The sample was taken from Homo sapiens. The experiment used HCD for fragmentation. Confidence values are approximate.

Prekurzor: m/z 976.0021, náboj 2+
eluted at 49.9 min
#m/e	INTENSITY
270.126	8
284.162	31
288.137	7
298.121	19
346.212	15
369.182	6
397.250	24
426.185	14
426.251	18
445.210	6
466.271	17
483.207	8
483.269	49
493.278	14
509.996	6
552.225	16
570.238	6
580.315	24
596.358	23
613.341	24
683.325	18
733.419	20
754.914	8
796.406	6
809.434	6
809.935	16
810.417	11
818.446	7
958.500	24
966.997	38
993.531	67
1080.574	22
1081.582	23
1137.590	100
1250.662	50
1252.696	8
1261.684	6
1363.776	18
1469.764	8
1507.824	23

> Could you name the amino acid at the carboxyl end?
Arginine, written R.

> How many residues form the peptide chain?
The peptide has 18 residues.

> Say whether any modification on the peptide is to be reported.
None.

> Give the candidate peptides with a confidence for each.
{"EWQGSLLGSPYHLGPGPR": "99%"}

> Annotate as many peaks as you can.
288.137  a2
298.121  b2-H2O
426.185  b3-H2O
426.251  y4
483.207  b4-H2O
483.269  y5
570.238  b5-H2O
596.358  y6
683.325  b6-H2O
733.419  y7
796.406  b7-H2O
809.434  y16-H2O²⁺
809.935  y16-NH3²⁺
818.446  y16²⁺
966.997  p-H2O²⁺
993.531  y9
1080.574  y10
1081.582  y10+i
1137.590  y11
1250.662  y12
1363.776  y13
1507.824  y15

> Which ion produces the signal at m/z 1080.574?
The m/z 1080.574 peak is y10, meaning the last 10 residues (SPYHLGPGPR), charge 1+.

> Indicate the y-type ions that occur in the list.
y4, y5, y6, y7, y9, y10, y11, y12, y13, y15 and y16.

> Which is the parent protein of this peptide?
Transferrin receptor protein 2 (TFR2, Q9UP52), residues 379 to 396.

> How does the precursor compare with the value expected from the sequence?
Theory gives m/z 975.9947; the error is then +7.6 ppm.